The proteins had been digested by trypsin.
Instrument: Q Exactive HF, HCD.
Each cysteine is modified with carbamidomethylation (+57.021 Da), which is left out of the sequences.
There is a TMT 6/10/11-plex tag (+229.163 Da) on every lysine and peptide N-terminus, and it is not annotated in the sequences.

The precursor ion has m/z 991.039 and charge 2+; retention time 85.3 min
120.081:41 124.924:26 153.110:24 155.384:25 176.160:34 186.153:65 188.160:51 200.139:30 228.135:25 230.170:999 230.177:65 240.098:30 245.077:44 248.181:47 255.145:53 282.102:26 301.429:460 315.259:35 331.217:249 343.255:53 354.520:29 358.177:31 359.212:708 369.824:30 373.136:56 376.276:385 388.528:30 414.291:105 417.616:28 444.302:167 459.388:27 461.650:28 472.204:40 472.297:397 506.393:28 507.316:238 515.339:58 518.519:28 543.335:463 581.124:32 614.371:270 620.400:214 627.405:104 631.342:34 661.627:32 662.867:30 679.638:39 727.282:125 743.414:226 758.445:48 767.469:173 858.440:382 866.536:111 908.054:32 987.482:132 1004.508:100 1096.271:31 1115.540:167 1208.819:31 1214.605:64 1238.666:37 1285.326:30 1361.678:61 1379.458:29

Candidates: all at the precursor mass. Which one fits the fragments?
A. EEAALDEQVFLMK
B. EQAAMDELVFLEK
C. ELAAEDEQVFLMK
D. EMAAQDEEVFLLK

C fits best.

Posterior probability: 99%
Ion assignments: 230.170: cleaved tag; 359.212: b1; 543.335: b3; 472.297: b2; 376.276: y1; 858.440: b6; 614.371: b4; 331.217: a1; 507.316: y2; 743.414: b5; 620.400: y3; 767.469: y4; 1115.540: b8; 444.302: a2; 987.482: b7; 866.536: y5; 1214.605: b9; 1361.678: b10; 515.339: a3; 373.136: DEQ internal; 245.077: ED internal; 120.081: imm F; 472.204: DEQV internal; 1238.666: y8; 200.139: QV-CO internal; 228.135: QV internal